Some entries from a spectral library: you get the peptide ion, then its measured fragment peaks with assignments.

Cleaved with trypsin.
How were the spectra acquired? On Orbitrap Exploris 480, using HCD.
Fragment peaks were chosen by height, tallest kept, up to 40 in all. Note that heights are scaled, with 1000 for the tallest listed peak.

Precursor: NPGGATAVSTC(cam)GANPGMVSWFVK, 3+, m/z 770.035
129.102 [131] (y1-H2O)
133.043 [150] (immonium C(cam))
147.113 [156] (y1)
155.081 [95] (int PG)
212.103 [147] (b2)
246.181 [65] (y2)
289.096 [64] (int C(cam)GA)
393.249 [102] (y3)
397.182 [65] (b5)
403.138 [90] (int C(cam)GAN)
419.707 [139]
454.216 [135]
491.732 [131]
525.775 [424] (y9²⁺)
551.257 [88] (b7-H2O)
552.245 [62] (b7-NH3)
554.294 [80]
569.267 [163] (b7)
579.333 [65] (y4)
651.310 [101] (b8-NH3)
664.307 [121]
666.361 [172] (y5)
668.336 [348] (b8)
737.357 [89] (b9-H2O)
755.368 [103] (b9)
763.378 [76]
765.430 [174] (y6)
838.407 [73] (b10-H2O)
878.404 [142]
896.470 [95] (y7)
913.518 [88]
949.444 [130]
953.492 [232] (y8)
1050.542 [1000] (y9)
1060.583 [93]
1073.465 [76] (b12)
1144.506 [119] (b13)
1164.584 [158] (y10)
1258.550 [79] (b14)
1292.645 [85] (y12)
Reliability: 98%